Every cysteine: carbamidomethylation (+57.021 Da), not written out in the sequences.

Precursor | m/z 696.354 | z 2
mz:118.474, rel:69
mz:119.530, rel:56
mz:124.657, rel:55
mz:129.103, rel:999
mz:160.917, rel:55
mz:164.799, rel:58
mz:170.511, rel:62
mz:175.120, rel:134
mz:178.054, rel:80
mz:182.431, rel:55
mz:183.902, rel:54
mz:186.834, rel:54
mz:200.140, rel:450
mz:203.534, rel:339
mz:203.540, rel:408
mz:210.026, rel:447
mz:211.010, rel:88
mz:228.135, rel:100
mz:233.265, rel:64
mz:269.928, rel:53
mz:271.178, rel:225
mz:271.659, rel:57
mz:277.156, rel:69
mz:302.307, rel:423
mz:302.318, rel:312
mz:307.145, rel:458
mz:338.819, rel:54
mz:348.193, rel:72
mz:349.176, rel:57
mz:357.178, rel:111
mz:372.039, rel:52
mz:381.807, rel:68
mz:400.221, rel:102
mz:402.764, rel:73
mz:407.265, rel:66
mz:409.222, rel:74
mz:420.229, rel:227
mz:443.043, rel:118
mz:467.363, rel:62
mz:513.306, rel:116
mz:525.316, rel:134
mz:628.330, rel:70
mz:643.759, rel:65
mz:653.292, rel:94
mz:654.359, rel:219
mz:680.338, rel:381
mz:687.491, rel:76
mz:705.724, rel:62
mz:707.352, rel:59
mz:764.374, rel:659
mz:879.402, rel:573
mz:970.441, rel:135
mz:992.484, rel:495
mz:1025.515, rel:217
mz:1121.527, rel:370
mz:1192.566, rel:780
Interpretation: AKAEIN[Deamidated]GTAQTMR (confidence 99%)
Modified residues: deamidation on N6
Chemical formula: C56H98N18O21S
Calculated monoisotopic mass: 1390.6875 Da
Matched intensity: 37%
Bonds covered: 7 of 12
Protein's organism: Bos taurus
Neutral mass: 1390.693 Da
Explained peaks: 175.120 -> y1, 707.352 -> y6, 764.374 -> y7, 879.402 -> y8, 992.484 -> y9, 1121.527 -> y10, 1192.566 -> y11, 200.140 -> b2, 271.178 -> b3, 400.221 -> b4, 513.306 -> b5, 628.330 -> b6

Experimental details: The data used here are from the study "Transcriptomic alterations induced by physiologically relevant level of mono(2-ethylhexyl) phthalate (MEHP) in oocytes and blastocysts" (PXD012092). In terms of species, the sample is from Bos taurus. Digestion enzyme: trypsin. These spectra were measured on Q Exactive.